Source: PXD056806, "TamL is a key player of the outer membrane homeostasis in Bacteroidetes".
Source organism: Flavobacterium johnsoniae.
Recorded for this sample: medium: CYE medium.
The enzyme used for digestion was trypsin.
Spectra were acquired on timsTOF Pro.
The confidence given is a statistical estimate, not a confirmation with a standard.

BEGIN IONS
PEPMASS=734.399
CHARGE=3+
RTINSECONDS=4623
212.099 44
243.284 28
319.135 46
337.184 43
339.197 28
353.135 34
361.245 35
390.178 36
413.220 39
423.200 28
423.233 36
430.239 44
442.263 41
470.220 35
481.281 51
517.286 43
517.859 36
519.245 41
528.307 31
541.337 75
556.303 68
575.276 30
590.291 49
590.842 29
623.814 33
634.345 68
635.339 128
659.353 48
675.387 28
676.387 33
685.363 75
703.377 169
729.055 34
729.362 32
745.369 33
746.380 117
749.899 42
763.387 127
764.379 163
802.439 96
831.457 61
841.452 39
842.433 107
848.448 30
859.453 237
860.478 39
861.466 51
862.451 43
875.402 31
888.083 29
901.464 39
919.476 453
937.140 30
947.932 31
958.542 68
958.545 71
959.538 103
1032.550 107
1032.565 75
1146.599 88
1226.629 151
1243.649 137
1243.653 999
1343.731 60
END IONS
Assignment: FNGVTALVGVPNIGVETSIGEK, probability 99%
Calculated mass: 2200.1739 Da
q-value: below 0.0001
Source protein: DUF3575 domain-containing protein (SAMN05444388_104139, A0A1M5ME02)
Location: 24-45
Species: Flavobacterium johnsoniae
Measured neutral mass: 2200.175 Da
Order not fixed by the main ion series: F1-G3, V4-A6, T17-K22
Fragment matches:
634.345: y6
763.387: y7
862.451: y8
919.476: y9
1032.550: y10
1146.599: y11
1243.653: y12
749.899: y15^2+
319.135: b3
590.291: b6
703.377: b7
802.439: b8
859.453: b9
958.542: b10
745.369: y7-18
901.464: y9-18
1226.629: y12-17
685.363: b7-18
841.452: b9-18
842.433: b9-17
675.387: a7